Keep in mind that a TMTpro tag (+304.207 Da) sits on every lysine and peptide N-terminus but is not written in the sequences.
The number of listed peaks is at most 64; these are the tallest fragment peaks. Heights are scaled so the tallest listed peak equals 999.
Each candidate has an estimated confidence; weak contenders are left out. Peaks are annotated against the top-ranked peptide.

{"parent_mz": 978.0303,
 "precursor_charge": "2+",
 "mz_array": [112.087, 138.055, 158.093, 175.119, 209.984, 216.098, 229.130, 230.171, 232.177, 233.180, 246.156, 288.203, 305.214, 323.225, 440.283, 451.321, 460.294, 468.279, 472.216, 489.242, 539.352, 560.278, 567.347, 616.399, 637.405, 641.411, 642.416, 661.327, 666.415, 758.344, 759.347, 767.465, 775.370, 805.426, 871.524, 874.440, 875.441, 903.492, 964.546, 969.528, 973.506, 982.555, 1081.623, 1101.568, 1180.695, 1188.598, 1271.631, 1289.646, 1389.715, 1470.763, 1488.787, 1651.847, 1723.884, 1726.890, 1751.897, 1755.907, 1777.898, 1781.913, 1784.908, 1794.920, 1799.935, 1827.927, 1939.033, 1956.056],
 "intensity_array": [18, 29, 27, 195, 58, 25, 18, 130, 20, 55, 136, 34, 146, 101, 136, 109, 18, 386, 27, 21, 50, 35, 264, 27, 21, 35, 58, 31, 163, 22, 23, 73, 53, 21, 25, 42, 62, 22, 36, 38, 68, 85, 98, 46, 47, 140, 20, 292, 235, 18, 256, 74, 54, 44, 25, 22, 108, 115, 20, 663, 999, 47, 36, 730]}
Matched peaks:
m/z 175.119: y1
m/z 246.156: y2
m/z 489.242: y4
m/z 560.278: y5
m/z 661.327: y6
m/z 775.370: y7
m/z 874.440: y8
m/z 973.506: y9
m/z 1101.568: y10
m/z 1188.598: y11
m/z 1289.646: y12
m/z 468.279: b1
m/z 567.347: b2
m/z 666.415: b3
m/z 767.465: b4
m/z 982.555: b6
m/z 1081.623: b7
m/z 1180.695: b8
m/z 158.093: y1-NH3
m/z 229.130: y2-NH3
m/z 472.216: y4-NH3
m/z 758.344: y7-NH3
m/z 1271.631: y12-H2O
m/z 1470.763: y14-NH3
m/z 964.546: b6-H2O
m/z 440.283: a1
m/z 539.352: a2
m/z 112.087: Imm-R-NH3
m/z 305.214: cleaved tag
Candidates:
1. YVVTSQVVNTANEAR: 99%
Mods: only the fixed ones | Molecular formula: C78[13C]7H140N22[15N]2O28 | Error: +0.8 ppm | Bond coverage: 13 of 14 | From protein: Inter-alpha-trypsin inhibitor heavy chain H1 (ITIH1, P19827) | Protein positions: 69-83 | Protein's organism: Homo sapiens

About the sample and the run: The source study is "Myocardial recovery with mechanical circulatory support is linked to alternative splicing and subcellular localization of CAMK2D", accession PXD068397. Species sampled: Homo sapiens. Proteins were proteolysed with trypsin. The spectra were recorded on Q Exactive HF-X. Charge deconvolution was applied to those fragments whose charge was readable.